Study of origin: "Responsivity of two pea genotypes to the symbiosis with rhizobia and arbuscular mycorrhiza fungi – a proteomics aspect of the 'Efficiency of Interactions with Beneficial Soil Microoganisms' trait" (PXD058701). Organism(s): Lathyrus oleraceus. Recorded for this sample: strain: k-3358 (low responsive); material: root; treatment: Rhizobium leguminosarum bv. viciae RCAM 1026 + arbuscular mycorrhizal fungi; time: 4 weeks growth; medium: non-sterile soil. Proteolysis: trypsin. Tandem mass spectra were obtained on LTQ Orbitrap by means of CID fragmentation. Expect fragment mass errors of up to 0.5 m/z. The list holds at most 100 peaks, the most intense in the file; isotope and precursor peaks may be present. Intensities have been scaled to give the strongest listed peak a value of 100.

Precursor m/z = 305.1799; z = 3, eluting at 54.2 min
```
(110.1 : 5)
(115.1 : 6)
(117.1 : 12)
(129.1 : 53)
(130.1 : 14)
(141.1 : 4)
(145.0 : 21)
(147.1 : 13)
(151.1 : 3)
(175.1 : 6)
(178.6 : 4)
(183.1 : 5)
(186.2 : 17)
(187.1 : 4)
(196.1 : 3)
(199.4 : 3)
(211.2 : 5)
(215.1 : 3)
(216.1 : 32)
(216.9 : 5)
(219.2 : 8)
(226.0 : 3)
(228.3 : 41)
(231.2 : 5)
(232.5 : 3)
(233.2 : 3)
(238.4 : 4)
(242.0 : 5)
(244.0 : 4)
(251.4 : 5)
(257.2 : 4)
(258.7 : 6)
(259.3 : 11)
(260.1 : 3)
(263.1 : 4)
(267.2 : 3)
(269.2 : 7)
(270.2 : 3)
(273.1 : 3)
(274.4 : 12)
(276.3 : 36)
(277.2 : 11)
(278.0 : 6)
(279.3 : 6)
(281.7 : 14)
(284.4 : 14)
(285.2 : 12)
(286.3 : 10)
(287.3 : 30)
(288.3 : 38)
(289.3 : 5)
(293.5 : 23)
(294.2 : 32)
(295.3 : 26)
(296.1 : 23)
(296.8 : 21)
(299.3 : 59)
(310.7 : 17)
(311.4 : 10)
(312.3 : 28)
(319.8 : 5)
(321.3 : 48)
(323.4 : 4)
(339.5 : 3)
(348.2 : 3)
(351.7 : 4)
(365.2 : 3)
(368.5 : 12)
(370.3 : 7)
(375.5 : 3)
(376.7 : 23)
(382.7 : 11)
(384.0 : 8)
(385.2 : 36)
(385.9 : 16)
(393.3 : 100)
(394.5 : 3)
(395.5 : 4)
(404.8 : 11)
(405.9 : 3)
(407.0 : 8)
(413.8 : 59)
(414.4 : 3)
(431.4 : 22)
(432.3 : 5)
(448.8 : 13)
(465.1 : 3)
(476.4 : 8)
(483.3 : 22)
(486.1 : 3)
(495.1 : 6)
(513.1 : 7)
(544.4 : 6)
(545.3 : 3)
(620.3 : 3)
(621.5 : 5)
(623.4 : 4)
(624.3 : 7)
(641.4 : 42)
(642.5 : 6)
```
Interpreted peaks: 299.3 precursor-H2O 3+ | 413.8 y7 2+ | 129.1 y1-H2O | 321.3 y5 2+ | 641.4 y5 | 276.3 y7 3+ or y2-H2O | 385.2 y6 2+ | 216.1 y3 2+ | 294.2 y2 | 483.3 b5 | 431.4 y3 | 145.0 b2 | 310.7 b6 2+ | 147.1 y1 | 117.1 a2 | 370.3 b4 | 642.5 y5 iso1 | 544.4 y4 | 432.3 y3 iso1 | 110.1 imm H | 620.3 b6
Candidates:
1) SGKPLHFK - 0.99
PTMs: none
Chemical formula: C43H68N12O10
Calculated monoisotopic mass: 912.5181 Da
Mass error: -0.3 ppm
Explained intensity: 41%
Cleavages seen: 7 of 7
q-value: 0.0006
Protein match: Peptidyl-prolyl cis-trans isomerase (KIW84_074055, A0A9D4VQB0)
Residues: 49-56
Precursor neutral mass: 912.518 Da